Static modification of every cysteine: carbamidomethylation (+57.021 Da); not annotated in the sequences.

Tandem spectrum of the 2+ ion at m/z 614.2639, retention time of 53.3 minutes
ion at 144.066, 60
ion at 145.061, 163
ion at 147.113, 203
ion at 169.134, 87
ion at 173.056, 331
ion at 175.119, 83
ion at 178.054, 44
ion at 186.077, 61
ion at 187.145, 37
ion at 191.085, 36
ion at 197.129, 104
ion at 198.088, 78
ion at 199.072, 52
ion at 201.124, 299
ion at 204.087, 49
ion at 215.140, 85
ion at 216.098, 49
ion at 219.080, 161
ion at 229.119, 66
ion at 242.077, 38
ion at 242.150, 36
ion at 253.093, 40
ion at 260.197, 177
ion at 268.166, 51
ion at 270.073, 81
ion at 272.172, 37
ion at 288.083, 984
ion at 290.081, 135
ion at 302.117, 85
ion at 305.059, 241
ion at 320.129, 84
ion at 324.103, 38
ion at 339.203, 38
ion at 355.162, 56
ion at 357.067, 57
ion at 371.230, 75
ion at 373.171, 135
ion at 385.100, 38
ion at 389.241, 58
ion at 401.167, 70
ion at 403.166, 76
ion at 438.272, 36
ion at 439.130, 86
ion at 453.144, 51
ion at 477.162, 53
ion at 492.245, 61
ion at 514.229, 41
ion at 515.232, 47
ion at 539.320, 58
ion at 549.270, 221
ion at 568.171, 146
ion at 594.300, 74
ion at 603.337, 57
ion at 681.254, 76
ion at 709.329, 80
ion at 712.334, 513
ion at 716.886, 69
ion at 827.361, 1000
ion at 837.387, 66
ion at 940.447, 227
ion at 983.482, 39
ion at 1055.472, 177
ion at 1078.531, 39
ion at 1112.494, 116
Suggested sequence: N[Deamidated]GDIDYCELK [99%]
PTMs: deamidation on N1
Precursor mass error: +0.6 ppm
Bond coverage: 9 of 9
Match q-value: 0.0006
Observed mass: 1226.513 Da
Order not shown by the fragments: none
Peak labels:
m/z 145.061: a_2
m/z 147.113: y_1
m/z 173.056: b_2
m/z 201.124: int. DI-CO
m/z 229.119: int. DI
m/z 260.197: y_2
m/z 270.073: b_3-H2O
m/z 288.083: b_3
m/z 290.081: int. CE
m/z 324.103: int. YC
m/z 371.230: y_3-H2O
m/z 373.171: a_4
m/z 389.241: y_3
m/z 401.167: b_4
m/z 403.166: int. CEL
m/z 439.130: int. DYC
m/z 453.144: int. YCE
m/z 549.270: y_4
m/z 568.171: int. DYCE
m/z 712.334: y_5
m/z 827.361: y_6
m/z 940.447: y_7
m/z 1055.472: y_8
m/z 1112.494: y_9

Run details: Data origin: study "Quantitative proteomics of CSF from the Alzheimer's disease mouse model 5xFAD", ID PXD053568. Taxon: Mus musculus. The digestion used trypsin. Recorded with HCD fragmentation (instrument: Q Exactive HF).